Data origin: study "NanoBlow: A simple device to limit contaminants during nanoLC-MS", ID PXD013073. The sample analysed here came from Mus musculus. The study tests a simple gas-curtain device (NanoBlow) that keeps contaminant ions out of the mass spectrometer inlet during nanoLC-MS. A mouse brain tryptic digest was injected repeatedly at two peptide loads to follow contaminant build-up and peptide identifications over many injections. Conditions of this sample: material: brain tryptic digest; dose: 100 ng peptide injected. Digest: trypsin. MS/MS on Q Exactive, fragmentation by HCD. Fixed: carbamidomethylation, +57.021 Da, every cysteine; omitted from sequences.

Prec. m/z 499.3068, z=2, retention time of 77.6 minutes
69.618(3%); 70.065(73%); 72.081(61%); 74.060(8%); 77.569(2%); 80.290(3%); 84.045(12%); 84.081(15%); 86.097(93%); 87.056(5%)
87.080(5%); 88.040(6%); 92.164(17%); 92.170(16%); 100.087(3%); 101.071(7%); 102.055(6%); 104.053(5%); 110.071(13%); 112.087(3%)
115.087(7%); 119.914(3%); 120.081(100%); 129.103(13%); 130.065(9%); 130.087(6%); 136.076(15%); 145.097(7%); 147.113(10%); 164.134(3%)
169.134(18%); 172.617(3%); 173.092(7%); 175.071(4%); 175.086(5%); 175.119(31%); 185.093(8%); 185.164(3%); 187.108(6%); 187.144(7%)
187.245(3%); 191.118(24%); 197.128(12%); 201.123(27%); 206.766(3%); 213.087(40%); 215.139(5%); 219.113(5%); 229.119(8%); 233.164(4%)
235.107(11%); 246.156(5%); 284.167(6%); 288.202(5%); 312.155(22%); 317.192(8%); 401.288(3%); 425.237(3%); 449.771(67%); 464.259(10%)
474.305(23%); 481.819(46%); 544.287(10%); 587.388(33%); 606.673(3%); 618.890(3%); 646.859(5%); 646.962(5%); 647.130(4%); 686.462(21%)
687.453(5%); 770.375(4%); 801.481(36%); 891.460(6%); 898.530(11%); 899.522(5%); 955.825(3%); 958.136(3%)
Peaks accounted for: 175.119 (y1+), 474.305 (y4+), 587.388 (y5+), 686.462 (y6+), 801.481 (y7+), 898.530 (y8+), 449.771 (y8++), 197.128 (b2+), 312.155 (b3+), 169.134 (a2+), 185.093 (internal PD-CO), 201.123 (internal LS), 213.087 (internal PD), 425.237 (internal PDVL), 70.065 (immonium P), 72.081 (immonium V), 86.097 (immonium L/I), 88.040 (immonium D), 112.087 (immonium R-NH3)
Assignment: VPDVLSLVR
Reliability: 99%
Modified residues: none; Molecular formula: C45H80N12O13; Precursor error: +2.3 ppm; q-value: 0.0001; Taxon: Mus musculus; Stretches of unproven order: S6-V8